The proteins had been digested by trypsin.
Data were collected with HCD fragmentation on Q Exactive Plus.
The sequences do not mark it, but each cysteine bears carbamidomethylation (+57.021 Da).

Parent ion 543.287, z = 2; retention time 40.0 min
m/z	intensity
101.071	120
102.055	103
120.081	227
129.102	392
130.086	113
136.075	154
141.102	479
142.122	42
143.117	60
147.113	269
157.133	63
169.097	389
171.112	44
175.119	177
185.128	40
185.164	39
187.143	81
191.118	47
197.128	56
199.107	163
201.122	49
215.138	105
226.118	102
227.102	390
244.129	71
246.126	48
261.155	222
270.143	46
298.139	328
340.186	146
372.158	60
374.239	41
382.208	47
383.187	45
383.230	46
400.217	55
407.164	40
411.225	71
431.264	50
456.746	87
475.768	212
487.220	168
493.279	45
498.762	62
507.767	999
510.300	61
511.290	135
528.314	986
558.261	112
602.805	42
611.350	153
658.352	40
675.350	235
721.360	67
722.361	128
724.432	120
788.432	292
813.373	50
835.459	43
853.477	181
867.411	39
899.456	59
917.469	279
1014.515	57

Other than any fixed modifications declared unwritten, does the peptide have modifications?
Yes. Modification entry: oxidation on M5.

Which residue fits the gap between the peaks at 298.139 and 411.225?
The gap equals 113.086 and corresponds to leucine or isoleucine (L/I), which has a residue mass of 113.084.

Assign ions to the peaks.
147.113 [y1] | 261.155 [y2] | 374.239 [y3] | 431.264 [y4] | 528.314 [y5] | 675.350 [y6] | 788.432 [y7] | 917.469 [y8] | 507.767 [y9(2+)] | 169.097 [b2] | 298.139 [b3] | 411.225 [b4] | 558.261 [b5] | 129.102 [y1-H2O] | 130.086 [y1-NH3] | 244.129 [y2-NH3] | 511.290 [y5-NH3] | 611.350 [y6-CH4SO] | 724.432 [y7-CH4SO] | 853.477 [y8-CH4SO] | 899.456 [y8-H2O] | 475.768 [y9-CH4SO(2+)] | 498.762 [y9-H2O(2+)] | 141.102 [a2] | 270.143 [a3] | 383.230 [a4] | 143.117 [internal-GL-CO] | 171.112 [internal-GL] | 199.107 [internal-PE-CO] | 227.102 [internal-PE] | 340.186 [internal-PEI] | 382.208 [internal-PGLN] | 487.220 [internal-PEIM[Oxidation]] | 102.055 [immonium E]

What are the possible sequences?
APEIM[Oxidation]PGLNK
Reliability: almost certain

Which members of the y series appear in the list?
y1, y2, y3, y4, y5, y6, y7, y8 and y9.

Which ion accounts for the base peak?
m/z 507.767 is identified as y9(2+), representing the last 9 residues (PEIMPGLNK), charge 2+.

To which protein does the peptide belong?
B12D protein (Mp_3g04470, A0AAF6AXE0), residues 74 to 83 (shared; other genes: 1).

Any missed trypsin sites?
No, none.